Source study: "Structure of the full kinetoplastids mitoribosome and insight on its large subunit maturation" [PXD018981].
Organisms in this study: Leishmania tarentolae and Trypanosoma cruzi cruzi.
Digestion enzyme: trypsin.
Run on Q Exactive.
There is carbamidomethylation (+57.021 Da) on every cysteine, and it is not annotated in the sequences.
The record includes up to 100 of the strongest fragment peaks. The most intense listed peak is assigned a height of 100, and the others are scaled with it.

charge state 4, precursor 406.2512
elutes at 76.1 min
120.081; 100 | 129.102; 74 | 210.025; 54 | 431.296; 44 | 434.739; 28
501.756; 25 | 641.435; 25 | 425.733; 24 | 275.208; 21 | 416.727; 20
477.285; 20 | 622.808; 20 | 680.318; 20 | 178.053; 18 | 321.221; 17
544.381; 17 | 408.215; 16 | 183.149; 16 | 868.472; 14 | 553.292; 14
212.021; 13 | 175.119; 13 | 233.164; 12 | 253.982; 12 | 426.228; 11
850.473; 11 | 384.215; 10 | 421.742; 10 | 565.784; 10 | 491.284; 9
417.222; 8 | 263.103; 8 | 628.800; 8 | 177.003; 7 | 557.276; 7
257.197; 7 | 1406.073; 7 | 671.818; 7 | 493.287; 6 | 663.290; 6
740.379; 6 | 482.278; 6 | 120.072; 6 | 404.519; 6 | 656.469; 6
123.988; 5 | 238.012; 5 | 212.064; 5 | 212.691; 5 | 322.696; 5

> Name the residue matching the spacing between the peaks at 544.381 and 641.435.
Gap 97.054: proline (P), residue mass 97.053.

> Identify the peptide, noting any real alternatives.
KVGMHITTIPIGVKK
Estimated confidence: high

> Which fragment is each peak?
| m/z | ion |
|---|---|
| 275.208 | y2 |
| 431.296 | y4 |
| 544.381 | y5 |
| 641.435 | y6 |
| 321.221 | y6++ |
| 553.292 | b5 |
| 384.215 | b7++ |
| 868.472 | b8 |
| 434.739 | b8++ |
| 491.284 | b9++ |
| 129.102 | y1-H2O |
| 425.733 | b8-H2O++ |
| 426.228 | b8-NH3++ |
| 482.278 | b9-H2O++ |
| 257.197 | a3 |

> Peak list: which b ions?
b5, b7, b8 and b9.